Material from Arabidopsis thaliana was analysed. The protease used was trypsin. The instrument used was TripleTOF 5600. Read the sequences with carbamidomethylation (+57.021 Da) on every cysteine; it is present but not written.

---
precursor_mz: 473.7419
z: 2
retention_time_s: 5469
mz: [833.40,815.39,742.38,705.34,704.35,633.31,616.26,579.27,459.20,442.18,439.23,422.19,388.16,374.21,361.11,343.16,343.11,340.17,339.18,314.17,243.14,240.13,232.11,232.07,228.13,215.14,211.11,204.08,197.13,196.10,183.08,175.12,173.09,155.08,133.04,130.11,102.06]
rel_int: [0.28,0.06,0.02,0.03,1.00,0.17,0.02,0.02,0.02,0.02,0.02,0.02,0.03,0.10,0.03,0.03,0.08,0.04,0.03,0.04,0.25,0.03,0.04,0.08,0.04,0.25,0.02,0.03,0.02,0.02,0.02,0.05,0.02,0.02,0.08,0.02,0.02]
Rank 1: LEACVQAR
How sure: 99%
Modified residues: only the fixed ones; Calculated monoisotopic mass: 945.4702 Da; Error: -1.0 ppm; Matched intensity: 77%; Backbone bonds with an ion: 5 of 7; Protein: Ribulose bisphosphate carboxylase large chain (rbcL, O03042); Location: 424-431; Taxon: Arabidopsis thaliana; Peptide ends: one end was not made by the enzyme
Identified fragments:
- imm. E, 102.06
- imm. C(cam), 133.04
- y1, 175.12
- a2, 215.14
- internal VQ, 228.13
- b2, 243.14
- b3, 314.17
- y3, 374.21
- internal ACVQ, 459.20
- y5, 633.31
- y6, 704.35
- y7-H2O, 815.39
- y7, 833.40